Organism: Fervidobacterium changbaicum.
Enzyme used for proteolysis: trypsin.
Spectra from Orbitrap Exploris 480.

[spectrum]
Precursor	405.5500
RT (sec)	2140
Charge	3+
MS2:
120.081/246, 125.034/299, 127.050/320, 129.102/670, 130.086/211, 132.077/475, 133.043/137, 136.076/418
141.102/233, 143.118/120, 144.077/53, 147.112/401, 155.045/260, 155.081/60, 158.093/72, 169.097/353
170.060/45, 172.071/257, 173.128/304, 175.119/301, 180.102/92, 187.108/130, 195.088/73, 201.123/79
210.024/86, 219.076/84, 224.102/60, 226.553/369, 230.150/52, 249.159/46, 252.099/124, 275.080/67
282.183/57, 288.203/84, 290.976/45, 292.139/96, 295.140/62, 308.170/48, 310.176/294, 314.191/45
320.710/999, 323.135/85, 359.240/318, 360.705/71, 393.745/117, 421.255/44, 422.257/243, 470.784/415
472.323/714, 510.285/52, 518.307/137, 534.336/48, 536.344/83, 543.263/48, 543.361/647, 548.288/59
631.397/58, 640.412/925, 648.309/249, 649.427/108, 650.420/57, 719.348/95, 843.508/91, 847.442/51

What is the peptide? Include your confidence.
#1 NC[Carbamidomethyl]PGHILIYK 99%

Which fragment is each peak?
129.102  y1-H2O
130.086  y1-NH3
133.043  imm. C(cam)
136.076  imm. Y
147.112  y1
275.080  b2
310.176  y2
314.191  y8³⁺
393.745  y6²⁺
422.257  y7²⁺
470.784  y8²⁺
536.344  y4
649.427  y5
843.508  y7